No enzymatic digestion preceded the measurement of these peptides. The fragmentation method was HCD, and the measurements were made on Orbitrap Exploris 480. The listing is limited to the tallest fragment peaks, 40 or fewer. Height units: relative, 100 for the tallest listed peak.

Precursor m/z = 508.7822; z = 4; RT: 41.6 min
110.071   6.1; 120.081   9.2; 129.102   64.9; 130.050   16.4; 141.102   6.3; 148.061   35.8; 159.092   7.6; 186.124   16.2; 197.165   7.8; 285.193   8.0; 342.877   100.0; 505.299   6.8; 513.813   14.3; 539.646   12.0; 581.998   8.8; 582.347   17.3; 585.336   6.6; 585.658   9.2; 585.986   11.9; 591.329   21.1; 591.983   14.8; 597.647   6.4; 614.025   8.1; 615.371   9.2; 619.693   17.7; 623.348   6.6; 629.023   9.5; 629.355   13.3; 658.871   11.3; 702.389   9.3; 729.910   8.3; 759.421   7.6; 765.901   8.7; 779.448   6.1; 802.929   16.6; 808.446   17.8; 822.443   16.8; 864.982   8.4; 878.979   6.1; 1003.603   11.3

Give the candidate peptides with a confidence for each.
1) KLWSNSHRPELVRPALE, probability 0.99

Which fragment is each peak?
148.061 y1 | 591.329 b15+++ | 802.929 y14++ | 130.050 y1-H2O | 629.355 b16+++ iso1 | 658.871 y11++ | 629.023 b16+++ | 702.389 y12++ | 759.421 y13++ | 159.092 imm. W | 585.336 y5 | 597.647 y15+++ | 110.071 imm. H

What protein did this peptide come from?
Aldo-keto reductase family 1 member C2 (AKR1C2, P52895, Homo sapiens), residues 84 to 100.

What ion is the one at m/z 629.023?
Ion: b16+++. m/z: 629.023. Corresponds to the first 16 residues (KLWSNSHRPELVRPAL), charge 3+.

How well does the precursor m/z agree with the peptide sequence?
From the calculated m/z, 508.7826, an error of -0.8 ppm follows.

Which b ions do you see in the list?
b15 and b16.